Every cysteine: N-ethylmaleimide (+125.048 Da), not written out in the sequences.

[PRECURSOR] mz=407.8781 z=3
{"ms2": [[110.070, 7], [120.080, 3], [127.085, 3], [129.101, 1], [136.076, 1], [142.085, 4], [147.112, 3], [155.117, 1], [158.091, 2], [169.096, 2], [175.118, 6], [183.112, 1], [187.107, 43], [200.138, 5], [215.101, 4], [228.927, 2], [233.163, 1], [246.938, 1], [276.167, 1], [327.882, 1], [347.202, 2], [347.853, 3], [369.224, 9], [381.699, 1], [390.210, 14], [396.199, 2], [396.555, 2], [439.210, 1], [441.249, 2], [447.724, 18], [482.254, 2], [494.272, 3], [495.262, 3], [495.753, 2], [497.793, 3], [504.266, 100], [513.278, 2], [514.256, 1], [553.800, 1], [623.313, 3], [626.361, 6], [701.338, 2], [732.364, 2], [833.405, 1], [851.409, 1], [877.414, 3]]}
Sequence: DVLDREFATR
Conf.: firm
Competing matches: none
Modified residues: none | Molecular formula: C52H84N16O18 | Theoretical neutral mass: 1220.6149 Da | Mass error: -2.0 ppm | Matched intensity: 74% | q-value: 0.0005
Peak labels: y1 (175.118), y2 (276.167), y3 (347.202), y4 (494.272), y5 (623.313), y6²⁺ (390.210), y7²⁺ (447.724), y8²⁺ (504.266), y9²⁺ (553.800), b2 (215.101), y1-NH3 (158.091), y6-NH3²⁺ (381.699), y7-NH3 (877.414), y7-NH3²⁺ (439.210), y8-H2O²⁺ (495.262), y8-NH3²⁺ (495.753), a2 (187.107), imm F (120.080)

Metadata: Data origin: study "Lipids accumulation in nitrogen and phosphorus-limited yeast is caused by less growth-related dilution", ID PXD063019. The study's record names Yarrowia lipolytica and Rhodotorula toruloides. Sample conditions: strain: IFO0880; material: cells; method: label-free data-dependent acquisition, Orbitrap Fusion Lumos. Enzymatic digestion was performed using trypsin. Fragmentation used: HCD.